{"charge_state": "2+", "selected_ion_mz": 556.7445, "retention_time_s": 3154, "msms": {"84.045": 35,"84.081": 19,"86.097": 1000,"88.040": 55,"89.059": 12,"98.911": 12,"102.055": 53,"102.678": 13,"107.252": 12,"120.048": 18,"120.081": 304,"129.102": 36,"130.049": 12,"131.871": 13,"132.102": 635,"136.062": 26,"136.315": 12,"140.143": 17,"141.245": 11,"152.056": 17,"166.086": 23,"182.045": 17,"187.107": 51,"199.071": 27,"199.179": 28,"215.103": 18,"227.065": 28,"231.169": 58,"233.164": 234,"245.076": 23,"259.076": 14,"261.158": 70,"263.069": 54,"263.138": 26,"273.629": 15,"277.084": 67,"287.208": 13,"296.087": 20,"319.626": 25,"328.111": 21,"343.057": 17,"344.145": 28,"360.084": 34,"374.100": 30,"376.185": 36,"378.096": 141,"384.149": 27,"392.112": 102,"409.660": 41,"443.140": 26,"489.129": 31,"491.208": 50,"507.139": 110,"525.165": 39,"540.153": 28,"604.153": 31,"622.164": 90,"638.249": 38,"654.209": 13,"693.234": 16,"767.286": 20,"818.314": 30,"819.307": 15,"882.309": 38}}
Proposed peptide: FIDDM(ox)EDVL - 0.99
Molecular formula: C48H73N9O19S
Calculated mass: 1111.4743 Da
Mass error: +0.1 ppm
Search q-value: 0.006
From protein: Collagen alpha-2(VI) chain (COL6A2, P12110)
Protein positions: 797-805
Taxon: Homo sapiens
Neutral mass: 1111.474 Da
Labelled peaks:
imm E-H2O: 84.045
imm L/I: 86.097
imm D: 88.040
imm E: 102.055
imm F: 120.081
y1: 132.102
internal-DV-CO: 187.107
internal-DV: 215.103
internal-ED-H2O: 227.065
y2: 231.169
a2: 233.164
internal-ED: 245.076
internal-M(ox)E-H2O: 259.076
b2: 261.158
internal-DM(ox): 263.069
internal-M(ox)E: 277.084
internal-IDD: 344.145
internal-DM(ox)E-H2O: 374.100
b3: 376.185
internal-DDM(ox): 378.096
internal-DM(ox)E: 392.112
b4: 491.208
internal-DDM(ox)E: 507.139
b5: 638.249
b6: 767.286
b7-CH4SO: 818.314
b7: 882.309

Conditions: The sample was prepared from Homo sapiens. Sample details: material: kidney tumour tissue; clinical group: renal cell carcinoma; extract: HLA class I immunopeptides (W6/32 immunoprecipitation); fraction: 7. The peptides under study were measured in the absence of a protease digestion step. MS used: Q Exactive HF.